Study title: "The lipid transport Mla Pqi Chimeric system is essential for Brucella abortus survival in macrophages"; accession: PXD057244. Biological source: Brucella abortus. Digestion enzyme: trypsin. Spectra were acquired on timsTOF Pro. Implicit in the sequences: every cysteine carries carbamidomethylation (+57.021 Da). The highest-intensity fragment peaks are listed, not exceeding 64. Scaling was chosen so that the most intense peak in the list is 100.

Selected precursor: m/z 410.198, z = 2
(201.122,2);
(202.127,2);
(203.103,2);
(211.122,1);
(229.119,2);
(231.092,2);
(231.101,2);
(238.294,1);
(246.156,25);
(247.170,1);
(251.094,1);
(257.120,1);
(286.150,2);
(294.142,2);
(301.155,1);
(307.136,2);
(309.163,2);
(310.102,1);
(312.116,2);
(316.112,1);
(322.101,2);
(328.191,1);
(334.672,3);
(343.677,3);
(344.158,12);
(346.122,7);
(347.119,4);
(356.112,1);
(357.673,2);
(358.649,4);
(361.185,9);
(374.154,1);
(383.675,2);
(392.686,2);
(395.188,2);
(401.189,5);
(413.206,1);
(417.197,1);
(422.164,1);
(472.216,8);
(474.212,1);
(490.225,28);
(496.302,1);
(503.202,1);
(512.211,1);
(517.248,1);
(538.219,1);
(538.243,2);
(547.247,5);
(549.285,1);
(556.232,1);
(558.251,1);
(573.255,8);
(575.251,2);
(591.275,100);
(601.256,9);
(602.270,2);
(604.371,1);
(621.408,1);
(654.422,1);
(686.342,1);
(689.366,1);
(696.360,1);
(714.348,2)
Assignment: DLTEDAR
Match confidence: high
PTMs: none
Chemical formula: C32H54N10O15
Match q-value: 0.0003
Source protein: Chaperone protein ClpB (clpB, Q57B27)
Taxon: Brucella abortus
Neutral mass: 818.381 Da
Residues the ladder does not order: D1-L2, A6-R7
Interpreted peaks: y2 = 246.156, y3 = 361.185, y4 = 490.225, y5 = 591.275, b2 = 229.119, y3-NH3 = 344.158, y4-H2O = 472.216, y6-H2O = 686.342, y6-H2O^2 = 343.677, b5-H2O = 556.232, a2 = 201.122, prec-H2O^2 = 401.189, internal EDA = 316.112